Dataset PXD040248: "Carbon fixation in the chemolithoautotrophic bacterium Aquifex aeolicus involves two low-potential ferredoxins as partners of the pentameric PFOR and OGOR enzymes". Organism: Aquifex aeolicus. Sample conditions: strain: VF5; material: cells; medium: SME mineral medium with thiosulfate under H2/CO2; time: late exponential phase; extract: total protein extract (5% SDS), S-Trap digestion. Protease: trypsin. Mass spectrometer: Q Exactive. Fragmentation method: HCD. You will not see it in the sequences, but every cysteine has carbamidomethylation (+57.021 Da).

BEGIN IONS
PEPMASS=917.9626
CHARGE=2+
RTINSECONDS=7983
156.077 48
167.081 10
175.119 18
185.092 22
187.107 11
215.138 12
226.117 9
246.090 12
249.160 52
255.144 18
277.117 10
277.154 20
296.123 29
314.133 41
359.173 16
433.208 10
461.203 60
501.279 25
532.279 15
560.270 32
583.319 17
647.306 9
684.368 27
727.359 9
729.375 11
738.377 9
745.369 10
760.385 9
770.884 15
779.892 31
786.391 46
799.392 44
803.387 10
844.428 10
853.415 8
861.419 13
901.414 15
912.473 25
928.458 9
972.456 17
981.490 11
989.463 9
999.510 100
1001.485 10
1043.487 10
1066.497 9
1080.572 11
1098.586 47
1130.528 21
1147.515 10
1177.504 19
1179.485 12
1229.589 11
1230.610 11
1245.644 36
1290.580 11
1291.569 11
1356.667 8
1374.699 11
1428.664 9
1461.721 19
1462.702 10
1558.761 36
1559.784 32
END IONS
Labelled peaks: y(1) 156.08, internal-PS-H2O 167.08, internal-PS 185.09, internal-VS 187.11, a(2) 249.16, y(2) 255.14, internal-EF 277.12, b(2) 277.15, internal-PSE-H2O 296.12, internal-PSE 314.13, internal-PSEF 461.20, internal-PSEFV 560.27, y(6) 583.32, internal-PSEFVS 647.31, y(7) 684.37, y(15)-H2O++ 770.88, y(15)++ 779.89, y(8) 799.39, y(16)++ 861.42, y(9) 912.47, y(10)-H2O 981.49, y(10) 999.51, y(11)-H2O 1080.57, y(11) 1098.59, y(12) 1245.64, y(13)-H2O 1356.67, y(13) 1374.70, y(14) 1461.72, y(15) 1558.76
Candidates:
1. IYPSEFVSLDTGTGLVH, probability 99%
Formula: C84H127N19O27
Bonds covered: 13 of 16
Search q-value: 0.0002
From protein: Isoleucine--tRNA ligase (ileS, O66651)
Residues: 330-346